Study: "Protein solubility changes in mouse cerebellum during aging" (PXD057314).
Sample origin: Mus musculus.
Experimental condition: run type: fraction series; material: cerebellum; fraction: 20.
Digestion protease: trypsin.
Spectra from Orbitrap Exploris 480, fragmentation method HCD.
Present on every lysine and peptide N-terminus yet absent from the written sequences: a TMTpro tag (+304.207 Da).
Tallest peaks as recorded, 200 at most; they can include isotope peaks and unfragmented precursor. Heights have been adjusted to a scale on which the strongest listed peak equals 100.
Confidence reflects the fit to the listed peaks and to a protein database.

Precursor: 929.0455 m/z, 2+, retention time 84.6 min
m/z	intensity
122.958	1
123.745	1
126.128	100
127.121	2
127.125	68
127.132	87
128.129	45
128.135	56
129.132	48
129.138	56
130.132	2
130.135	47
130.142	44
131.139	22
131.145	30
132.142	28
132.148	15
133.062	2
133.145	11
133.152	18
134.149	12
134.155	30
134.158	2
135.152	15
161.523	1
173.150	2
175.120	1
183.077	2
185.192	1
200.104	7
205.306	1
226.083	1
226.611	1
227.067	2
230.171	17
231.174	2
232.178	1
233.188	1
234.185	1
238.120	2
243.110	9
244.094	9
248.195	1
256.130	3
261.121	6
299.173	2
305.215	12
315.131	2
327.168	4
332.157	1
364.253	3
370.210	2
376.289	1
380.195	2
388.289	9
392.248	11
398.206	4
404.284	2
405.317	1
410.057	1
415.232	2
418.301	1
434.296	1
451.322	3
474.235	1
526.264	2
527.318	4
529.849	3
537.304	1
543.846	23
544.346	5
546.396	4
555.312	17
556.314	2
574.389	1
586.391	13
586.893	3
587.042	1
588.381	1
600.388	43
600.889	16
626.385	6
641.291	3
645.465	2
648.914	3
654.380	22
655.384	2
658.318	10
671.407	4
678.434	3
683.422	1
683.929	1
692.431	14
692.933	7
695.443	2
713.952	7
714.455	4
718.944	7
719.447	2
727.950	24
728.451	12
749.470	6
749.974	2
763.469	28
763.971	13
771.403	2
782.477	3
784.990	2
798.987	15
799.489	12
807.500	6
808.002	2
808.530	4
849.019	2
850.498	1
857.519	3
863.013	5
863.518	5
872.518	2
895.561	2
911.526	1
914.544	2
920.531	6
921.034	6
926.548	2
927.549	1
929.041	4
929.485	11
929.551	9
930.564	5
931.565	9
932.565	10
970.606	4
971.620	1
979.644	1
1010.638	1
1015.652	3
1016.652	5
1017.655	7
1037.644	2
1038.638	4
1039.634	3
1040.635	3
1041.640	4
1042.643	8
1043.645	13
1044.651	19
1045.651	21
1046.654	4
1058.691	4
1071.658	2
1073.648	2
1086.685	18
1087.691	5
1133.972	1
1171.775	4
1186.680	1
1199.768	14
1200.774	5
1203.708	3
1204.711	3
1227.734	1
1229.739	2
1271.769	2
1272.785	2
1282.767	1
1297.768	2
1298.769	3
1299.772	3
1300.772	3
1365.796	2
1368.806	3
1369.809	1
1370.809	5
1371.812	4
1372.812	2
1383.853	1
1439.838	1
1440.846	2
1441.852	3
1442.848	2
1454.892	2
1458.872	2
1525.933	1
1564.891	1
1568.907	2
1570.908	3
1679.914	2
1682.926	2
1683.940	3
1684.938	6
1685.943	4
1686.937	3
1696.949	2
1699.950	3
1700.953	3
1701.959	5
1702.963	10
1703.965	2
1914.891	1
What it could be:
1) SYVKLPSAAAQN	almost certain, 99%
Molecular formula: C71[13C]14H139N17[15N]4O24 | Calculated mass: 1856.0653 Da | Bond coverage: 11 of 11 | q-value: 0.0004 | Source protein: Large ribosomal subunit protein uL2m (Mrpl2, Q9D773) | Location: 295-306 | Measured neutral mass: 1856.076 Da | Stretches of unproven order: none
Assigned peaks:
| m/z | ion |
|---|---|
| 126.128 | reporter |
| 127.121 | reporter |
| 127.125 | reporter |
| 127.132 | reporter |
| 128.129 | reporter |
| 128.135 | reporter |
| 129.132 | reporter |
| 129.138 | reporter |
| 130.132 | reporter |
| 130.135 | reporter |
| 130.142 | reporter |
| 131.139 | reporter |
| 131.145 | reporter |
| 132.142 | reporter |
| 132.148 | reporter |
| 133.145 | reporter |
| 133.152 | reporter |
| 134.149 | reporter |
| 134.155 | reporter |
| 134.158 | reporter |
| 135.152 | reporter |
| 238.120 | int. PSA-H2O |
| 243.110 | y2-H2O |
| 244.094 | y2-NH3 |
| 256.130 | int. PSA |
| 261.121 | y2 |
| 305.215 | intact tag |
| 315.131 | y3-NH3 |
| 327.168 | int. PSAA |
| 332.157 | y3 |
| 364.253 | a1 |
| 392.248 | b1 |
| 398.206 | int. PSAAA |
| 474.235 | y5 |
| 526.264 | int. PSAAAQ |
| 527.318 | a2 |
| 537.304 | b2-H2O |
| 555.312 | b2 |
| 556.314 | b2+i |
| 626.385 | a3 |
| 641.291 | y7-NH3 |
| 645.465 | int. VKL |
| 648.914 | b6(2+) |
| 654.380 | b3 |
| 655.384 | b3+i |
| 658.318 | y7 |
| 683.422 | b7-H2O(2+) |
| 683.929 | b7-H2O(2+)+i |
| 692.431 | b7(2+) |
| 692.933 | b7(2+)+i |
| 695.443 | int. YVK |
| 718.944 | b8-H2O(2+) |
| 719.447 | b8-H2O(2+)+i |
| 727.950 | b8(2+) |
| 728.451 | b8(2+)+i |
| 763.469 | b9(2+) |
| 763.971 | b9(2+)+i |
| 771.403 | y8 |
| 798.987 | b10(2+) |
| 799.489 | b10(2+)+i |
| 808.530 | int. YVKL |
| 863.013 | b11(2+) |
| 863.518 | b11(2+)+i |
| 920.531 | prec-NH3(2+) |
| 921.034 | prec-NH3(2+)+i |
| 929.041 | prec(2+) |
| 1058.691 | a4 |
| 1086.685 | b4 |
| 1087.691 | b4+i |
| 1171.775 | a5 |
| 1186.680 | y9-NH3 |
| 1199.768 | b5 |
| 1200.774 | b5+i |
| 1203.708 | y9 |
| 1204.711 | y9+i |
| 1383.853 | b7 |
| 1454.892 | b8 |
| 1525.933 | b9 |